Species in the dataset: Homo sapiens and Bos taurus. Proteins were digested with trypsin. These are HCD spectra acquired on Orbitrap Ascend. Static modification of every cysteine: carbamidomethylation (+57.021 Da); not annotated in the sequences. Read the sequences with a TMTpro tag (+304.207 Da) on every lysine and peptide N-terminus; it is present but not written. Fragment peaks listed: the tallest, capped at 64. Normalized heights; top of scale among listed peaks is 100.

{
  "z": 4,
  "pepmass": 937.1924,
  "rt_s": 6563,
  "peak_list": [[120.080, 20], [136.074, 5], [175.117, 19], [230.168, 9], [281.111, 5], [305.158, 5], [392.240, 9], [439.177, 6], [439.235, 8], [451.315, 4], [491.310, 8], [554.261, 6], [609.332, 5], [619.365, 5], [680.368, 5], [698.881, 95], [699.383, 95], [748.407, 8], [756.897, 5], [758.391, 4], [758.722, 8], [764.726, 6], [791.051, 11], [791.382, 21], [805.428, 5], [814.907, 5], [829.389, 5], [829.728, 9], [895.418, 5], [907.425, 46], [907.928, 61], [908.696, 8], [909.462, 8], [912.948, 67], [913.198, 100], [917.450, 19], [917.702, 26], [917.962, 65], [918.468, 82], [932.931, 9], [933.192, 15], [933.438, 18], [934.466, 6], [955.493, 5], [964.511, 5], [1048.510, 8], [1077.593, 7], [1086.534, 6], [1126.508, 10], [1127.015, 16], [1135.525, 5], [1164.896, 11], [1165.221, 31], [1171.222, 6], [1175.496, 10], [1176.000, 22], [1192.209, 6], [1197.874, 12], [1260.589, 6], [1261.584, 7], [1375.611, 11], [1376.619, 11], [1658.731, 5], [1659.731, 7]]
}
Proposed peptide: SVQEGENPDDGVRGS[Phospho]PPEDYRLGQVASSLFR [near certain]
Modified residues: phosphorylation on S15; Chemical formula: C150[13C]7H247N44[15N]2O58P; Calculated mass: 3744.7706 Da; Intensity explained: 65%; Protein match: RNA-binding protein 34 (RBM34, P42696)
Matched peaks: 175.117 y1 | 609.332 y5 | 680.368 y6 | 964.511 y9 | 1077.593 y10 | 698.881 y12²⁺ | 917.962 y16²⁺ | 791.051 y21³⁺ | 829.389 y22³⁺ | 392.240 b1 | 491.310 b2 | 619.365 b3 | 748.407 b4 | 805.428 b5 | 934.466 b6 | 1048.510 b7 | 1260.589 b9 | 1375.611 b10 | 1175.496 b19²⁺ | 305.158 y2-NH3 | 909.462 y16-NH3²⁺ | 917.450 b6-NH3 | 907.425 b15-H3PO4²⁺ | 1126.508 b19-H3PO4²⁺ | 932.931 precursor-NH3⁴⁺ | 439.177 internal PPED | 120.080 Imm-F | 136.074 Imm-Y | 699.383 y12²⁺ isotope | 791.382 y21³⁺ isotope | 829.728 y22³⁺ isotope | 907.928 b15-H3PO4²⁺ isotope | 918.468 y16²⁺ isotope | 1127.015 b19-H3PO4²⁺ isotope | 1176.000 b19²⁺ isotope | 1261.584 b9 isotope | 1376.619 b10 isotope